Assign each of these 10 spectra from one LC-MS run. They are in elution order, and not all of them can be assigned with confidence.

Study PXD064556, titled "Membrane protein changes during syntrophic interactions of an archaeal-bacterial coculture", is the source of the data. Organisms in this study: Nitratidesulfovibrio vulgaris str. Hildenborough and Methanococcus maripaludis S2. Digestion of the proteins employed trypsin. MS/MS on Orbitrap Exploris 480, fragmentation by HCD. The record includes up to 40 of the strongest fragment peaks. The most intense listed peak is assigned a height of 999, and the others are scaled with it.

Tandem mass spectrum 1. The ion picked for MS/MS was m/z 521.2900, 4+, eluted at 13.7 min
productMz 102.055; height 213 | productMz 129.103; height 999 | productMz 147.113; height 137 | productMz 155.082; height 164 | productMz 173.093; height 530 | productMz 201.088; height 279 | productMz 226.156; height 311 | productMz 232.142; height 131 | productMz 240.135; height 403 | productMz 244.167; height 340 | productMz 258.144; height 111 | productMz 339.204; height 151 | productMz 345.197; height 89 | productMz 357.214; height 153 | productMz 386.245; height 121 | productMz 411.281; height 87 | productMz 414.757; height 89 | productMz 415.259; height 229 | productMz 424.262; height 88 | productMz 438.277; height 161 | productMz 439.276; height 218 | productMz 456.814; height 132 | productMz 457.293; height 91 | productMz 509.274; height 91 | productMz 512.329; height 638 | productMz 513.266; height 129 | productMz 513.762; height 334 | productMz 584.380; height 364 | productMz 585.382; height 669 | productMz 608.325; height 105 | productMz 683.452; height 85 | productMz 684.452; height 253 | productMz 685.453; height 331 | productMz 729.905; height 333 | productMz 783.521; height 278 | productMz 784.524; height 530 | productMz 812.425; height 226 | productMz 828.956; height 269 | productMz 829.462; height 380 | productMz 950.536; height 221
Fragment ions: {"102.055": "immonium E", "129.103": "y_1-18", "147.113": "y_1", "173.093": "a_2", "201.088": "b_2", "226.156": "y_2-18", "240.135": "internal APA", "244.167": "y_2", "386.245": "y_4", "509.274": "internal PGPEK", "729.905": "y_15^2", "828.956": "y_17^2", "829.462": "y_17^2 iso1", "950.536": "y_10"}
Proposed peptide: AEPKPTPGPEKPDAPAIAAPK
Certainty: 90%
Modified residues: none | Elemental formula: C94H152N24O29 | Monoisotopic mass: 2081.1157 Da | Intensity explained: 44% | Species: Nitratidesulfovibrio vulgaris | Precursor neutral mass: 2081.131 Da

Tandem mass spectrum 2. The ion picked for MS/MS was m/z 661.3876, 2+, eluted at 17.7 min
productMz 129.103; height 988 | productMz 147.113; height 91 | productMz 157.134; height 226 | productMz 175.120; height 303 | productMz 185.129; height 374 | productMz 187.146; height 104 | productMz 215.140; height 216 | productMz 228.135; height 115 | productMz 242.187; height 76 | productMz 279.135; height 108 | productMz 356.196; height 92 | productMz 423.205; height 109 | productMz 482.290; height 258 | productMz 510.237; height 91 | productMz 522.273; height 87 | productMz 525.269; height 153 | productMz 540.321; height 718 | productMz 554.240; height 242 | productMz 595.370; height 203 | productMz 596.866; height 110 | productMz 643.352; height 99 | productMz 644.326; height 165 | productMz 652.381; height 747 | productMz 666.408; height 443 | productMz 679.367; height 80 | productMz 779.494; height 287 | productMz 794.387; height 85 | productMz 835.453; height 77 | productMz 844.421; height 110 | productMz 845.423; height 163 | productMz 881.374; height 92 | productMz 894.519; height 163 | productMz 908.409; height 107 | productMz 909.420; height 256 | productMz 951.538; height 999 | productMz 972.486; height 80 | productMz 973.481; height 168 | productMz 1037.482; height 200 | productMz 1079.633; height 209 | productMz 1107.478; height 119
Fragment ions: {"157.134": "internal IA-28", "175.120": "y_1", "185.129": "internal IA", "215.140": "a_2", "242.187": "internal LK", "482.290": "y_4", "525.269": "b_5-18", "540.321": "y_10^2", "595.370": "y_5", "596.866": "y_11^2", "652.381": "prec-18^2", "666.408": "y_6", "779.494": "y_7", "894.519": "y_8", "951.538": "y_9", "1079.633": "y_10"}
Proposed peptide: ELKGDIAIGHIR
Certainty: 99%
Modified residues: none | Elemental formula: C58H100N18O17 | Monoisotopic mass: 1320.7514 Da | Intensity explained: 59% | Species: Nitratidesulfovibrio vulgaris | Precursor neutral mass: 1320.761 Da

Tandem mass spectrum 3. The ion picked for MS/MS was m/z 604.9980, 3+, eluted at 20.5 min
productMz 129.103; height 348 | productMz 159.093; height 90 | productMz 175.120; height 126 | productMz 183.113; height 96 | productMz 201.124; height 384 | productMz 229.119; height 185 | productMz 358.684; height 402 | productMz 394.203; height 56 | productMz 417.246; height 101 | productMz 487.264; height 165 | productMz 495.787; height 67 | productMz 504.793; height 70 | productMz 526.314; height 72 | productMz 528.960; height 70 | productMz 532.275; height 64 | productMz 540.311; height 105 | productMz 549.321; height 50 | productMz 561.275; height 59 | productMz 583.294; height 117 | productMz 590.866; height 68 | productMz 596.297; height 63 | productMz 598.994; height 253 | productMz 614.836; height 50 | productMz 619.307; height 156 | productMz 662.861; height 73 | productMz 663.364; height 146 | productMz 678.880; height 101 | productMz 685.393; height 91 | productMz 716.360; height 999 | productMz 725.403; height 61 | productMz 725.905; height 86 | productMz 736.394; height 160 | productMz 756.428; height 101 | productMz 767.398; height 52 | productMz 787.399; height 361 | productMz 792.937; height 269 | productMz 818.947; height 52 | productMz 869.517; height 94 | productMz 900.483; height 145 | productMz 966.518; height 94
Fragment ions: {"175.120": "y_1", "201.124": "a_2", "229.119": "b_2", "358.684": "y_6^2", "394.203": "y_7^2", "417.246": "y_3", "504.793": "b_9-18^2", "528.960": "y_14^3", "532.275": "y_4", "540.311": "b_10-18^2", "549.321": "b_10^2", "598.994": "prec-18^3", "614.836": "y_11^2", "619.307": "y_5", "678.880": "y_12^2", "716.360": "y_6", "736.394": "y_13^2", "767.398": "b_7-18", "787.399": "y_7", "792.937": "y_14^2", "900.483": "y_8"}
Proposed peptide: EVIDKAEKLAPSDLER
Certainty: 99%
Modified residues: none | Elemental formula: C78H133N21O28 | Monoisotopic mass: 1811.9629 Da | Intensity explained: 68% | Species: Nitratidesulfovibrio vulgaris | Precursor neutral mass: 1811.972 Da

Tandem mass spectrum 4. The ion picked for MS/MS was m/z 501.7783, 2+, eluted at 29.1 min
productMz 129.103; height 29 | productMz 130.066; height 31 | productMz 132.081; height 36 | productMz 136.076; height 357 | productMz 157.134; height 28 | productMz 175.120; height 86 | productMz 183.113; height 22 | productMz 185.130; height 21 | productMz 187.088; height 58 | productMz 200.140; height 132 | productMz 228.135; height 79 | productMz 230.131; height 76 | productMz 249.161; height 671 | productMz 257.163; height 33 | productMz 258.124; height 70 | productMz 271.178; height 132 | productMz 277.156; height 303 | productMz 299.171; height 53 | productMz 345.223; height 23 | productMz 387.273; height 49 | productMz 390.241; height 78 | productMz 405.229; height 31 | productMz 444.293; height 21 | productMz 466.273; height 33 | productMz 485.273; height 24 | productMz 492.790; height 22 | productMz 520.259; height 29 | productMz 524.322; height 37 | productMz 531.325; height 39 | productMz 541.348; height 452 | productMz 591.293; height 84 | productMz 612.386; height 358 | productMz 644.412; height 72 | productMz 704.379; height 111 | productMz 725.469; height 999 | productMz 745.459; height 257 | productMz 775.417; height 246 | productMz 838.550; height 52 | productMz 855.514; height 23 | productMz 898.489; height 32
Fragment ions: {"175.120": "y_1", "200.140": "a_2", "228.135": "b_2", "257.163": "y_2-17", "271.178": "a_3", "299.171": "b_3", "405.229": "y_3", "520.259": "y_4", "591.293": "y_5", "704.379": "y_6", "775.417": "y_7"}
Proposed peptide: NLALADMVR
Certainty: 99%
Modified residues: none | Elemental formula: C42H75N13O13S | Monoisotopic mass: 1001.5328 Da | Intensity explained: 19% | Species: Nitratidesulfovibrio vulgaris | Precursor neutral mass: 1001.542 Da
Probable co-eluting peptide: YILAPVGIR (2+), giving b_2 277.156, b_3 390.241, y_4 444.293, y_5 541.348, y_6 612.386, y_7 725.469, y_8 838.550

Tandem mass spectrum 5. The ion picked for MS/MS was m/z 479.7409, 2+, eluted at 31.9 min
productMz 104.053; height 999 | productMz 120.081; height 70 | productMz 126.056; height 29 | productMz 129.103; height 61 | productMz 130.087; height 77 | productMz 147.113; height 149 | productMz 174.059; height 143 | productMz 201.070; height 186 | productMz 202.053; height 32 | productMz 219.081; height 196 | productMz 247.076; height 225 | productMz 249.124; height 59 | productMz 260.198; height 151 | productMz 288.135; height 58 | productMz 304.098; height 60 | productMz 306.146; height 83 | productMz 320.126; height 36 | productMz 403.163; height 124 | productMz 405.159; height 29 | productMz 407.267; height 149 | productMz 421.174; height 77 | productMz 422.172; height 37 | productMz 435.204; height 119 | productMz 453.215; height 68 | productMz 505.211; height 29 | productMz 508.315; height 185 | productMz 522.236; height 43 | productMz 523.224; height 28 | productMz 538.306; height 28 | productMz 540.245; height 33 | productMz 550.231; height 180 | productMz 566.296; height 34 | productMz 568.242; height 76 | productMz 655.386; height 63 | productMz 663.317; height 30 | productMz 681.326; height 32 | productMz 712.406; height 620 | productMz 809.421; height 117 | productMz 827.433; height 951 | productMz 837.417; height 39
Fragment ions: {"104.053": "immonium M", "120.081": "immonium F", "129.103": "y_1-18", "130.087": "y_1-17", "147.113": "y_1", "219.081": "a_2", "247.076": "b_2", "249.124": "internal FT", "260.198": "y_2", "288.135": "internal GFT-18", "304.098": "b_3", "306.146": "internal GFT", "320.126": "internal DGF", "407.267": "y_3", "421.174": "internal DGFT", "453.215": "internal GFTF", "508.315": "y_4", "655.386": "y_5", "712.406": "y_6", "809.421": "y_7-18", "827.433": "y_7"}
Proposed peptide: MDGFTFIK
Certainty: 99%
Modified residues: none | Elemental formula: C45H67N9O12S | Monoisotopic mass: 957.4630 Da | Intensity explained: 78% | Species: Nitratidesulfovibrio vulgaris | Precursor neutral mass: 957.467 Da

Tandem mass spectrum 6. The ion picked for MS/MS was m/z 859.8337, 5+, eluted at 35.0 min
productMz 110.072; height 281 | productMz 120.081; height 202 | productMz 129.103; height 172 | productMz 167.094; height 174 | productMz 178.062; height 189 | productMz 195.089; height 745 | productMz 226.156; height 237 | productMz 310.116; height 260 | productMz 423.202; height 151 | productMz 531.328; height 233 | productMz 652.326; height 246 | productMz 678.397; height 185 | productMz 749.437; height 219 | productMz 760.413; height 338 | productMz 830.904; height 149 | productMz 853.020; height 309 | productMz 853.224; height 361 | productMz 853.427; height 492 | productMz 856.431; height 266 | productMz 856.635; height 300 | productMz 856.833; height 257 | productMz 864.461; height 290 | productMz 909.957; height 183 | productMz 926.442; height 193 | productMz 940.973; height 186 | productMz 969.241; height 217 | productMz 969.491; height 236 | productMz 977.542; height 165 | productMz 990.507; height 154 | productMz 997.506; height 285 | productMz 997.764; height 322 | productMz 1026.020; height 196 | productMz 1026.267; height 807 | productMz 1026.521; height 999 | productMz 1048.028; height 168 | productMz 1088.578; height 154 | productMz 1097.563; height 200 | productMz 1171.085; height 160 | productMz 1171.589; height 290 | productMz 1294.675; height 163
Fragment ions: {"110.072": "immonium H", "120.081": "immonium F", "167.094": "a_2", "195.089": "b_2", "226.156": "internal PK", "310.116": "b_3", "423.202": "b_4", "531.328": "y_5", "652.326": "b_17^3", "678.397": "y_6", "749.437": "y_7", "760.413": "y_14^2", "856.431": "prec-17^5", "856.635": "prec-17^5 iso1", "856.833": "prec-17^5 iso2", "864.461": "y_8", "977.542": "y_9", "990.507": "y_18^2", "1048.028": "y_19^2", "1097.563": "y_20^2", "1171.085": "y_21^2", "1171.589": "y_21^2 iso1", "1294.675": "y_12"}
Proposed peptide: GHDLIDRLPMQQGDQLHFVDTTEEPKTTDIDAFTAAIR
Certainty: 90%
Modified residues: none | Elemental formula: C186H292N52O63S | Monoisotopic mass: 4294.0964 Da | Intensity explained: 51% | Species: Nitratidesulfovibrio vulgaris | Precursor neutral mass: 4294.132 Da

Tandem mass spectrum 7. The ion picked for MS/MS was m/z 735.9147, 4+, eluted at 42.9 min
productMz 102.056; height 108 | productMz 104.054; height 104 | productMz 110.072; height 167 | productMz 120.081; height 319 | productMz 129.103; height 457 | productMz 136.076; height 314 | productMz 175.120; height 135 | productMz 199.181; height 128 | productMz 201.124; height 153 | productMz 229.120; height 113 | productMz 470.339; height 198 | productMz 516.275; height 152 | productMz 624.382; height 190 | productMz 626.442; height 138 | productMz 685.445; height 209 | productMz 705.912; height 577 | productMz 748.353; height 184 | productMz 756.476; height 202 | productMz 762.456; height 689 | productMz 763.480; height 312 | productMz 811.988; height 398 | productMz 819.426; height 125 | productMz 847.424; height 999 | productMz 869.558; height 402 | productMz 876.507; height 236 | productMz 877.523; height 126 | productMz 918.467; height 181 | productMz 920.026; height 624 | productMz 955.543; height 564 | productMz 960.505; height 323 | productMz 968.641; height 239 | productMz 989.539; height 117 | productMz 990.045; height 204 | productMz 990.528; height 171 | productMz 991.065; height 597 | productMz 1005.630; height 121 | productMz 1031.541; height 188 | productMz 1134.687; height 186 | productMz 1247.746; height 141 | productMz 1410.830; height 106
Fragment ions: {"102.056": "immonium E", "110.072": "immonium H", "120.081": "immonium F", "129.103": "y_1-18", "136.076": "immonium Y", "201.124": "a_2", "229.120": "b_2", "470.339": "y_4", "516.275": "b_9^2", "624.382": "y_10^2", "626.442": "y_5", "705.912": "y_11^2", "748.353": "b_6", "762.456": "y_12^2", "811.988": "y_13^2", "819.426": "a_7", "847.424": "b_7", "876.507": "y_14^2", "920.026": "y_15^2", "955.543": "y_16^2", "960.505": "b_8", "991.065": "y_17^2", "1005.630": "y_8", "1031.541": "b_9", "1247.746": "y_10", "1410.830": "y_11"}
Proposed peptide: LDEKFDVIAASEVLYLEELHRPLIK
Certainty: 99%
Modified residues: none | Elemental formula: C136H218N32O40 | Monoisotopic mass: 2939.6008 Da | Intensity explained: 75% | Species: Nitratidesulfovibrio vulgaris | Precursor neutral mass: 2939.630 Da

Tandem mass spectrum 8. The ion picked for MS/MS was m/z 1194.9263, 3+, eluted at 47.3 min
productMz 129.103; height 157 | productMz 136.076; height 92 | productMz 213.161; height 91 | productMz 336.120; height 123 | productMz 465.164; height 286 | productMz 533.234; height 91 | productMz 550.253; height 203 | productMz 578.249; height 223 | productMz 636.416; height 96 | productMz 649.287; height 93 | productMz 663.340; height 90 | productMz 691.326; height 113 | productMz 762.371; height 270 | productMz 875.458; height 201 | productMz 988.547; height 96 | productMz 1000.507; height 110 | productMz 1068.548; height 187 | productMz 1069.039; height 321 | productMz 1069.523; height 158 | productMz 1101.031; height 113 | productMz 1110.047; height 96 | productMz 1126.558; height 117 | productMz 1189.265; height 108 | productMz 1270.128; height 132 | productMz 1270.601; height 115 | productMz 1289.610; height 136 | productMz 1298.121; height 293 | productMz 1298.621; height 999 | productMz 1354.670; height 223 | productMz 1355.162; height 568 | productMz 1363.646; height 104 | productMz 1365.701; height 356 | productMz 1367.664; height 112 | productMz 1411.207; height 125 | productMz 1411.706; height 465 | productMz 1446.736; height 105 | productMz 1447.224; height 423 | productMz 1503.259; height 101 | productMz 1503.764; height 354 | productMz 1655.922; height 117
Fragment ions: {"129.103": "y_1-18", "136.076": "immonium Y", "213.161": "internal VL", "336.120": "b_3", "465.164": "b_4", "550.253": "a_5", "578.249": "b_5", "636.416": "y_5", "663.340": "a_6", "691.326": "b_6", "762.371": "b_7", "875.458": "b_8", "988.547": "b_9", "1068.548": "y_17^2", "1189.265": "prec-17^3", "1289.610": "y_22-17^2", "1298.121": "y_22^2", "1298.621": "b_23-18^2", "1354.670": "y_23^2", "1355.162": "y_23^2 iso1", "1411.207": "y_24^2", "1446.736": "y_25^2", "1503.259": "y_26^2"}
Proposed peptide: YGDEILALLGTADDHPVLHEMWHMSDLFTKK
Certainty: 90%
Modified residues: none | Elemental formula: C162H244N40O48S2 | Monoisotopic mass: 3581.7323 Da | Intensity explained: 60% | Species: Nitratidesulfovibrio vulgaris | Precursor neutral mass: 3581.757 Da

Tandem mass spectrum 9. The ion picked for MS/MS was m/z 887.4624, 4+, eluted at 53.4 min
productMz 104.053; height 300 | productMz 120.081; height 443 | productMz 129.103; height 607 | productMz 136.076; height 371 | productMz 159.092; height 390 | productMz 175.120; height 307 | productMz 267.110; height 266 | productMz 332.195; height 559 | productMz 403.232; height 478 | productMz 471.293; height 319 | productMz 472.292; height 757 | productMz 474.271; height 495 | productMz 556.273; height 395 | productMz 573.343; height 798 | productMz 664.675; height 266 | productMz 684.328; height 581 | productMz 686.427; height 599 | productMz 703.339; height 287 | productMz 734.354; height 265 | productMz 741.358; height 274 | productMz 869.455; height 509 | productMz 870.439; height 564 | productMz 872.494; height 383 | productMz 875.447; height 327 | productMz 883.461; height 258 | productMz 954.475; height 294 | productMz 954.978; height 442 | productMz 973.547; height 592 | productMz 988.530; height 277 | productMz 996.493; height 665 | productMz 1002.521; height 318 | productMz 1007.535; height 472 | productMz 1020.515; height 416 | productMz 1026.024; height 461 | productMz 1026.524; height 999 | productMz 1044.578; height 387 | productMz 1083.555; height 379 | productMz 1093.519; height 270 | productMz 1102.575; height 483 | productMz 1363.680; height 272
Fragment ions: {"120.081": "immonium F", "136.076": "immonium Y", "159.092": "immonium W", "175.120": "y_1", "472.292": "y_4", "573.343": "y_5", "686.427": "y_6", "872.494": "y_7", "875.447": "b_8", "973.547": "y_8", "988.530": "b_9", "1044.578": "y_9"}
Proposed peptide: ALTFDDVLLQPGYSEVTPDQVDVATWLTPSIR
Certainty: 90%
Modified residues: none | Elemental formula: C161H248N38O52 | Monoisotopic mass: 3545.7930 Da | Intensity explained: 32% | Species: Nitratidesulfovibrio vulgaris | Precursor neutral mass: 3545.820 Da

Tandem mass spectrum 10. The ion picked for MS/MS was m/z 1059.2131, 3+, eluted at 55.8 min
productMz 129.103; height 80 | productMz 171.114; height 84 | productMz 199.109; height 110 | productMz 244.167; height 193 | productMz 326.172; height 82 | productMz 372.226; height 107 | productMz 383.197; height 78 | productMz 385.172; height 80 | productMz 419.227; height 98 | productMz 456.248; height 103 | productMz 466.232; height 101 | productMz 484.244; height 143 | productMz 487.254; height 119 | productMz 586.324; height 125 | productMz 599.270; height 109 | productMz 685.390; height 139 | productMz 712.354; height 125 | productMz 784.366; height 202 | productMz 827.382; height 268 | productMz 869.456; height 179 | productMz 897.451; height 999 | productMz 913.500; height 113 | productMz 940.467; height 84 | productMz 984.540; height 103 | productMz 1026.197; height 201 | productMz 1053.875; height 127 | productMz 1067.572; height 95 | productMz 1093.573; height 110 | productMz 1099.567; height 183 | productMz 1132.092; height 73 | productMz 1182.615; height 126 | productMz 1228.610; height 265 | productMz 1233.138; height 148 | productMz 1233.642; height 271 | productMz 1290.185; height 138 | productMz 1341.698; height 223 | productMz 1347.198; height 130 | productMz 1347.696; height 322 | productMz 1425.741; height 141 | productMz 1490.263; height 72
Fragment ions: {"129.103": "y_1-18", "171.114": "a_2", "199.109": "b_2", "385.172": "b_4", "419.227": "y_4", "456.248": "a_5", "466.232": "b_5-18", "484.244": "b_5", "599.270": "b_6", "712.354": "b_7", "984.540": "y_9-17"}
Proposed peptide: TPEGVDLTTEGNILYENAEKLLENISNAK
Certainty: 60%
Precursor neutral mass: 3174.617 Da